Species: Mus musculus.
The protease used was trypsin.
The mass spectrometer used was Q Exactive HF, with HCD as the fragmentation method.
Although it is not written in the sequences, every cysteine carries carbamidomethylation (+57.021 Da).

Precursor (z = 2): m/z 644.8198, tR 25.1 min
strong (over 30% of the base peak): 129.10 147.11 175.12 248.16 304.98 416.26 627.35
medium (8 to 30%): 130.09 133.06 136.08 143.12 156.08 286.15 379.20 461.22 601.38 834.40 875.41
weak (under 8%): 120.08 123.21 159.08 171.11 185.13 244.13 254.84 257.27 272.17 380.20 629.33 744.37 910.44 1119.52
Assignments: {"147.11": "y1 +K", "248.16": "y2 +T", "379.20": "y3 +M", "629.33": "y5 +HL", "744.37": "y6 +D", "875.41": "y7 +M", "171.11": "b2 +VA", "910.44": "b8", "129.10": "y1-18", "130.09": "y1-17", "143.12": "a2"}
Interpretation: VADKMDHLMTK
Certainty: 99%
Chemical formula: C54H93N15O17S2 | Calculated mass: 1287.6315 Da | Error: -5.0 ppm | Intensity explained: 38% | Cleavages seen: 7 of 10 | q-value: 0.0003 | Source protein: FK506-binding protein 15 (Fkbp15, Q6P9Q6) | Neutral mass: 1287.625 Da | Order not shown by the fragments: V1-A2, D3-K4, H7-L8